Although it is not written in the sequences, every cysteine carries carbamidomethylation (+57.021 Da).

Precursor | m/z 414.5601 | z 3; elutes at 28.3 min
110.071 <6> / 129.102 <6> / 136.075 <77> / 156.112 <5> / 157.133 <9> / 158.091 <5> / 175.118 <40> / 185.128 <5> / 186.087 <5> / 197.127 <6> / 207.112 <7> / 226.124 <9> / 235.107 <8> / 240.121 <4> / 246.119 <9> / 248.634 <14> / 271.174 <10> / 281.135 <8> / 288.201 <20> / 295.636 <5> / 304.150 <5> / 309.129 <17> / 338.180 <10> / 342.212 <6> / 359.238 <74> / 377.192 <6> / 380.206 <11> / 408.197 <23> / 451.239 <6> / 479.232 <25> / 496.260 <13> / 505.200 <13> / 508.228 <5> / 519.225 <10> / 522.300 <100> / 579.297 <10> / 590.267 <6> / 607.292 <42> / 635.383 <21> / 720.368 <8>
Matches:
  GGGHVAQIYAIR: 0.99
PTMs: none
Formula: C55H88N18O15
Calculated mass: 1240.6677 Da
Share of listed intensity explained: 82%
Cleavages seen: 8 of 11
From protein: Small ribosomal subunit protein uS9 (RPS16, P62249)
Position in protein: 74-85
Measured neutral mass: 1240.658 Da
Residues whose order the peaks leave open: G1-H4
Ions assigned:
522.300  y(4)
136.075  Imm-Y
359.238  y(3)
607.292  b(7)
175.118  y(1)
479.232  b(6)
408.197  b(5)
635.383  y(5)
288.201  y(2)
309.129  b(4)
579.297  a(7)
271.174  y(2)-17
157.133  AI-28 internal
720.368  b(8)
235.107  YA internal
281.135  a(4)
207.112  YA-28 internal
590.267  b(7)-17
451.239  a(6)
342.212  y(3)-17
110.071  Imm-H
185.128  AI internal
158.091  y(1)-17
304.150  b(7)^2
295.636  b(7)-17^2
240.121  b(6)^2

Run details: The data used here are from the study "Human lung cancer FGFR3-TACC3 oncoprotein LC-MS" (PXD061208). Taxon: Homo sapiens. RIPA lysis, anti-FLAG M2 bead immunoprecipitation, FASP trypsin digestion; nanoLC (C18, 60 min gradient) on Orbitrap Exploris 480 with FAIMS (-40/-60 V), DDA HCD, label-free. Peptides were produced with trypsin as the protease. Which instrument and fragmentation? Orbitrap Exploris 480 and HCD.